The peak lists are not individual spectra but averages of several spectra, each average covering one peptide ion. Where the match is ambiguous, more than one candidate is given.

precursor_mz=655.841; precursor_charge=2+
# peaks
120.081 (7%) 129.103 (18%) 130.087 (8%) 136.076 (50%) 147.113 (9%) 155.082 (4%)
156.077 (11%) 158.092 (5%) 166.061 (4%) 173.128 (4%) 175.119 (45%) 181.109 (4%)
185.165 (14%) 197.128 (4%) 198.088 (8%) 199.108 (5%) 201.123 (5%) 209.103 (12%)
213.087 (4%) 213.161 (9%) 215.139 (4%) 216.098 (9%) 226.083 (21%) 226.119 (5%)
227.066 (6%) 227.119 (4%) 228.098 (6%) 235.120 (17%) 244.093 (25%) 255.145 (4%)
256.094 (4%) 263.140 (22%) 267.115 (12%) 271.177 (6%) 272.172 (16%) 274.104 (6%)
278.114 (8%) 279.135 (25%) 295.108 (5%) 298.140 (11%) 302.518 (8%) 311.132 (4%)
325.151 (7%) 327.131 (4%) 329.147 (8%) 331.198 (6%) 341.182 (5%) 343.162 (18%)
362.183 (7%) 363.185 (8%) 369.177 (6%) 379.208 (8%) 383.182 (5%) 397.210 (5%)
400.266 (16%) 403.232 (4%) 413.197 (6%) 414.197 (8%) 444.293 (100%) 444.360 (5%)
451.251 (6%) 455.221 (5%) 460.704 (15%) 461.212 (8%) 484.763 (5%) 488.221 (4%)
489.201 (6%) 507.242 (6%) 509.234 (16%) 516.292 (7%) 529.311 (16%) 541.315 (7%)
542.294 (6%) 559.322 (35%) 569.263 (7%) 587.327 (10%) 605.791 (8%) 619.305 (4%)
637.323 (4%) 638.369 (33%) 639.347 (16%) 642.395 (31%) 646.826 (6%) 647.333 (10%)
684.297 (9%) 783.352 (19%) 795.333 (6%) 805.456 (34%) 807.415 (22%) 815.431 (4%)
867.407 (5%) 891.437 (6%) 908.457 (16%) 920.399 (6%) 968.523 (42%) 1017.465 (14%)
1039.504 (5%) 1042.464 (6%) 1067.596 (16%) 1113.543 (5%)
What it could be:
1. QDVYYLEKPR	very high, 99%
Explained intensity: 34%
Bonds covered: 8 of 9
From protein: Phosphotransferase RcsD (rcsD, P39838)
Species: Escherichia coli
Peak assignments: Y immonium at 136.076 | y1-NH3 at 158.092 | y1 at 175.119 | a2 at 216.098 | b2-H2O at 226.083 | b2-NH3 at 227.066 | b2 at 244.093 | y2-NH3 at 255.145 | y2 at 272.172 | b3-H2O at 325.151 | b3 at 343.162 | y3 at 400.266 | y6++ at 403.232 | y7++ at 484.763 | b4-H2O at 488.221 | b4-NH3 at 489.201 | y4 at 529.311 | int(YYLE) at 569.263 | y5 at 642.395 | p-NH3++ at 647.333 | y6 at 805.456 | y7 at 968.523 | b8 at 1039.504 | y8 at 1067.596

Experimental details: The sample was prepared from Escherichia coli. Fragmentation was carried out by HCD.